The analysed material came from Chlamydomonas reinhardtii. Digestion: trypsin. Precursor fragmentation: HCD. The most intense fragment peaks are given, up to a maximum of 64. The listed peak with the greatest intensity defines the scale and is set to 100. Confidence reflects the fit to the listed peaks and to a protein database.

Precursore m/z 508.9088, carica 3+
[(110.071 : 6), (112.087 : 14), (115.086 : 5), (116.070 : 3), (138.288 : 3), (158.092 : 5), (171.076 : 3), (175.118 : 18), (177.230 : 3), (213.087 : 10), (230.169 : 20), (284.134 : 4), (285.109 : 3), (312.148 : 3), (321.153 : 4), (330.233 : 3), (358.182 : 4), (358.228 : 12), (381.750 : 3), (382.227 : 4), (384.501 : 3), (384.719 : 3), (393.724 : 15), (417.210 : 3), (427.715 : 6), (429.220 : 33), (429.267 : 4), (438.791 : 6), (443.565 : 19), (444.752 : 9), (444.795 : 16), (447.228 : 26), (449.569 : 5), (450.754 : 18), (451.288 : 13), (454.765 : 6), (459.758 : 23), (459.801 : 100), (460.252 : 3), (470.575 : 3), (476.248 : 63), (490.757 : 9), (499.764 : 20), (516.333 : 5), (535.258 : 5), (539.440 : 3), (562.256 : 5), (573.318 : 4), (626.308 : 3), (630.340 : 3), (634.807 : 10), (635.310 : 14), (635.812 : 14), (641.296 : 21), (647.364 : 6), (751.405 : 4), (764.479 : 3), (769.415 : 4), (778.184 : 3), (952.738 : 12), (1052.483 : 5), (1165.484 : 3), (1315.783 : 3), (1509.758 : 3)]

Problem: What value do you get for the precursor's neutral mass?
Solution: Evaluating 3 × (m/z − 1.00728) gives 1523.705 Da.

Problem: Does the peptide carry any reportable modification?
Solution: Modified: yes (a TMT 6/10/11-plex tag on the N-terminus and phosphorylation on S12).

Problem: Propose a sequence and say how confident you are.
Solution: (tmt)-QASGGRPDAGGS(ph)R (confidence 99%)

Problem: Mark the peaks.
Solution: 476.248 -> precursor-H3PO4+++, 429.220 -> y5-H3PO4, 641.296 -> y7-H3PO4, 230.169 -> tag ion, 499.764 -> b8++, 175.118 -> y1, 393.724 -> b6++, 112.087 -> imm. R-NH3, 358.228 -> b1, 490.757 -> b8-H2O++, 427.715 -> y9-H3PO4++, 535.258 -> y12-H3PO4++, 158.092 -> y1-NH3, 358.182 -> y4-H3PO4, 429.267 -> b2, 769.415 -> b6-NH3, 321.153 -> y7-H3PO4++, 573.318 -> b4, 630.340 -> b5, 384.719 -> b6-H2O++, 330.233 -> a1

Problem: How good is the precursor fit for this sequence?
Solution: Expected m/z 508.9088; deviation +0.1 ppm.

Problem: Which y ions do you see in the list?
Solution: y1.

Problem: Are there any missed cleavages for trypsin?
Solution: No missed cleavages.